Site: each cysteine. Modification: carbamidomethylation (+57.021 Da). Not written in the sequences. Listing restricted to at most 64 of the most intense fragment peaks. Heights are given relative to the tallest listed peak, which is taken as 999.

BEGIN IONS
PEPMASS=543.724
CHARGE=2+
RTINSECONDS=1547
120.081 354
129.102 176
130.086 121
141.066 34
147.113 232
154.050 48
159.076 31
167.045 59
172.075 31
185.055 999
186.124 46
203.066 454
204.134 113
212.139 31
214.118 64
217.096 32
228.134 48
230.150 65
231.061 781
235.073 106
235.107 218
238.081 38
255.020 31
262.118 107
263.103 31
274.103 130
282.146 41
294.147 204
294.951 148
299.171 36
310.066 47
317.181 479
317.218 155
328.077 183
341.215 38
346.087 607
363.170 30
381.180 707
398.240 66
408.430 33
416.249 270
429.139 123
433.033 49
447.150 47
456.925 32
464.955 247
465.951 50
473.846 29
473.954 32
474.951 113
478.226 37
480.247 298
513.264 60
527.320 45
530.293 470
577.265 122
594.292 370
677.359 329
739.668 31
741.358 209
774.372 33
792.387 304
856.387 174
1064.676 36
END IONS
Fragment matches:
y1 147.113
y2 294.147
y3 381.180
y4 480.247
y5 594.292
y6 741.358
y7 856.387
b2 231.061
b3 346.087
y1-H2O 129.102
y1-NH3 130.086
y2-CH4SO 230.150
y3-CH4SO 317.181
y3-H2O 363.170
y4-CH4SO 416.249
y5-CH4SO 530.293
y5-NH3 577.265
y6-CH4SO 677.359
y7-CH4SO 792.387
b3-H2O 328.077
a2 203.066
internal NV-CO 186.124
internal NV 214.118
internal SM[Oxidation] 235.073
internal DF-CO 235.107
internal FN 262.118
internal DF 263.103
imm(F) 120.081
Best candidate: DDDFNVSM[Oxidation]K
Assignment confidence: very high
Chemical formula: C44H67N11O19S | Theoretical neutral mass: 1085.4335 Da | Cleavages seen: 7 of 8 | Source protein: Rho guanine nucleotide exchange factor 9 (ARHGEF9, O43307) | Position in protein: 381-389

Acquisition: Taxonomy: Homo sapiens. Protease used: trypsin. For these spectra the fragmentation method was HCD.